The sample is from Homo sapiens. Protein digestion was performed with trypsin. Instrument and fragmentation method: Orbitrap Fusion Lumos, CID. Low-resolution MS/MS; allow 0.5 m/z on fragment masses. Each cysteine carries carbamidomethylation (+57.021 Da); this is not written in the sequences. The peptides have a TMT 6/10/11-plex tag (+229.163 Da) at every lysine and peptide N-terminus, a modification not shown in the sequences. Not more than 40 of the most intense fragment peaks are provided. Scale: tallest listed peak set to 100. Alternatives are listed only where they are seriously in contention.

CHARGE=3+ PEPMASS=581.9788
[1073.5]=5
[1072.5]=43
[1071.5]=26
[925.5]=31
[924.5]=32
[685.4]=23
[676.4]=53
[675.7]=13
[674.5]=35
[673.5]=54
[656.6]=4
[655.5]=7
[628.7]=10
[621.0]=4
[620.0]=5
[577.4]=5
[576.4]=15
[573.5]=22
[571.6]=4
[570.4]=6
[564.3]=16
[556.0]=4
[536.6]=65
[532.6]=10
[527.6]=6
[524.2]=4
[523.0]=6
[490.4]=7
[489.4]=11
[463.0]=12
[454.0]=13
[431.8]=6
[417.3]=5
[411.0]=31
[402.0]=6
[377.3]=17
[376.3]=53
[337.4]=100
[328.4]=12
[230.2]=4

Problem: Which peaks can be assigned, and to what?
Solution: 376.3: y1 +K; 489.4: y2 +I; 576.4: y3 +S; 673.5: y4 +P; 337.4: y4 2+; 411.0: y5 2+ +F; 924.5: b6; 463.0: b6 2+; 1071.5: b7 +F; 536.6: b7 2+; 628.7: b9 2+ +PS; 655.5: y4-H2O; 402.0: y5-H2O 2+; 454.0: b6-H2O 2+; 377.3: y1 isotope; 577.4: y3 isotope

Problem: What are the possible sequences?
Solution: {"DFSESEFPSIK": "firm"}

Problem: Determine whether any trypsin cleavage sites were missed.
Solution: No missed sites.